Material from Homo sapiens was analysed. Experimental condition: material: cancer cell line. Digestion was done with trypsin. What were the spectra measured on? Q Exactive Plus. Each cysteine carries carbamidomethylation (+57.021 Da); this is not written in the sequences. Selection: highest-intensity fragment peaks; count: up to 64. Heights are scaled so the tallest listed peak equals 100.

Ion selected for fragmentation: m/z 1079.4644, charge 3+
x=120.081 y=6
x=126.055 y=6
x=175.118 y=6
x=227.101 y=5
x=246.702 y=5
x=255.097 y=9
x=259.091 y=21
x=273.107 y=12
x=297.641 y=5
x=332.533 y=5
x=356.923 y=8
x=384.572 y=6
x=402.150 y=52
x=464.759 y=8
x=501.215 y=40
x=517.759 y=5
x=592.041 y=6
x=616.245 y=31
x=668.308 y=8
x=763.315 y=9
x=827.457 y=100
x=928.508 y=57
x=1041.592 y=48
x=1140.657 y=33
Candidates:
#1 (ac)-TEEVDFLGQDS(ph)DGGS(ph)EEVVLTPAELIER - 90%
Mods: acetylation on the N-terminus, phosphorylation on S11 and phosphorylation on S15
Formula: C131H208N32O59P2
Theoretical neutral mass: 3235.3735 Da
Precursor mass error: -0.6 ppm
Explained intensity: 88%
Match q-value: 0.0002
Source protein: DNA replication complex GINS protein SLD5 (GINS4, Q9BRT9)
Residues: 2-29
Species: Homo sapiens
Neutral mass: 3235.371 Da
Fragment ions:
827.457  y7
928.508  y8
402.150  b3
1041.592  y9
501.215  b4
1140.657  y10
616.245  b5
259.091  EE internal
273.107  b2
763.315  b6
255.097  b2-H2O
464.759  y8++
175.118  y1
120.081  imm F